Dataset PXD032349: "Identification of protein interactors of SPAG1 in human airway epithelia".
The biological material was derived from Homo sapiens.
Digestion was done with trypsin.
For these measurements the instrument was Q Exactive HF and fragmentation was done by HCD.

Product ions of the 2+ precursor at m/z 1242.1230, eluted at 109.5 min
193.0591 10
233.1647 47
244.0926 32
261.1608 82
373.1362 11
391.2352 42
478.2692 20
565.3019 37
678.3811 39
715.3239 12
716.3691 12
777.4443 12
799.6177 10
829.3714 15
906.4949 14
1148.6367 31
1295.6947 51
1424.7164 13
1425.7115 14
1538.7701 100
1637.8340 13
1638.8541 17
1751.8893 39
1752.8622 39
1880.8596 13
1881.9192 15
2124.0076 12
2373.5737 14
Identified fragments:
- a(2), 233.1647
- NE internal, 244.0926
- b(2), 261.1608
- NEE internal, 373.1362
- y(3), 391.2352
- y(4), 478.2692
- y(5), 565.3019
- y(6), 678.3811
- b(6)-NH3, 715.3239
- y(7), 777.4443
- b(7)-NH3, 829.3714
- y(8), 906.4949
- y(10), 1148.6367
- y(11), 1295.6947
- y(12), 1424.7164
- y(12) 13C, 1425.7115
- y(13), 1538.7701
- y(14), 1637.8340
- y(15), 1751.8893
- y(18), 2124.0076
Potential peptides: {"LFVNEENVNEFLEEVLSSPFK": "very strong"}
Mods: none
Theoretical neutral mass: 2482.2268 Da
Matched intensity: 83%
Bonds covered: 14 of 20
Neutral mass: 2482.231 Da